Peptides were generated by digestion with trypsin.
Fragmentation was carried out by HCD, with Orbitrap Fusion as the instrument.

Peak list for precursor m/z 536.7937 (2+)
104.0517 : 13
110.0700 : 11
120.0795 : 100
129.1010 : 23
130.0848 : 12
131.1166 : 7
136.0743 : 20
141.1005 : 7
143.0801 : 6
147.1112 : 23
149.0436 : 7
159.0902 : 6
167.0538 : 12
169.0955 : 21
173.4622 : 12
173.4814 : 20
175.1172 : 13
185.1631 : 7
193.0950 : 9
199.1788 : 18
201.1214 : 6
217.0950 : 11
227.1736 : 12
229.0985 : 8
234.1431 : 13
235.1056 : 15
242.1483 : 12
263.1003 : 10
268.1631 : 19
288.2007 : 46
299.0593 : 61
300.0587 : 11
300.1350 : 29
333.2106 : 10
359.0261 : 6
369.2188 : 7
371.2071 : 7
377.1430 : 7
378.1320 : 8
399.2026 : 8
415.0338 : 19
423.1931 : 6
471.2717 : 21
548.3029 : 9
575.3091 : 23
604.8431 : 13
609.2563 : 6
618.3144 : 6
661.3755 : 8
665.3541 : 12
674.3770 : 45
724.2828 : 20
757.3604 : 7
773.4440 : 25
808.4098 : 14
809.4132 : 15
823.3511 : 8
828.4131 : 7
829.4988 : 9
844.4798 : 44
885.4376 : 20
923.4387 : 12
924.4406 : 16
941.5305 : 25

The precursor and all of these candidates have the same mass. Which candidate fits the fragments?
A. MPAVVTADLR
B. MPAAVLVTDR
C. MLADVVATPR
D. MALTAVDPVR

A
The b and y ion matches total 11 for A, 7 for B, 3 for C and 3 for D.

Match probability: 99%
Peak identities: immonium M at 104.05 | y1 at 175.12 | b2 at 229.10 | internal-PAV at 268.16 | y2 at 288.20 | b3 at 300.14 | a4 at 371.21 | b4 at 399.20 | y9(2+) at 471.27 | y5 at 575.31 | y6 at 674.38 | y7 at 773.44 | y8 at 844.48 | y9 at 941.53